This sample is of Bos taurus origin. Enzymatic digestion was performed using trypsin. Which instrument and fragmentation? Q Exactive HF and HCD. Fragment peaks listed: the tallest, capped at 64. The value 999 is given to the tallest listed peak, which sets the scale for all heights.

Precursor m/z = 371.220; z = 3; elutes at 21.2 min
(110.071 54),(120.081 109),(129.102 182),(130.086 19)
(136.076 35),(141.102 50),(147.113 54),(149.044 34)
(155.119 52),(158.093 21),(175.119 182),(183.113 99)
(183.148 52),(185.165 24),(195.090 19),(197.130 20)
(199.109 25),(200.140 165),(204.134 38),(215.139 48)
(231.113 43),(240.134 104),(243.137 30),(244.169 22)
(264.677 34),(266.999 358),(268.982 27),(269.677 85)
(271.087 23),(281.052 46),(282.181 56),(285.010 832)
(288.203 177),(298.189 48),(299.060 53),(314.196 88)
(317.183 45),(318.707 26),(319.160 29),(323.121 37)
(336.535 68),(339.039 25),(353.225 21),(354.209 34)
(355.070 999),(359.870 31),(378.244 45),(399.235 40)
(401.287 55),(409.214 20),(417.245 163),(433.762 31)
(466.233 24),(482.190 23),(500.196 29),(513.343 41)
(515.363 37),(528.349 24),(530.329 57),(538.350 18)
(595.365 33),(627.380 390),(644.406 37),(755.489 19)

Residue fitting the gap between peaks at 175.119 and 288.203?
The gap amounts to 113.084; the matching residue is leucine or isoleucine (L/I) at residue mass 113.084.

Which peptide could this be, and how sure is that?
NLEKPIELR, very strong, 99%

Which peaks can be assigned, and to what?
175.119: y1+, 288.203: y2+, 417.245: y3+, 530.329: y4+, 627.380: y5+, 314.196: y5++, 755.489: y6+, 378.244: y6++, 243.137: b4++, 158.093: y1-NH3+, 399.235: y3-H2O+, 433.762: y7-H2O++, 200.140: a2+

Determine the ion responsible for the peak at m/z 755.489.
The ion observed at m/z 755.489 is y6+. It represents the last 6 residues (KPIELR), charge 1+.

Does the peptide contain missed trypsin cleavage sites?
Missed sites: 0.

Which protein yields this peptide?
Desmoglein 2 (DSG2, A0AAA9RYG1), residues 219 to 227.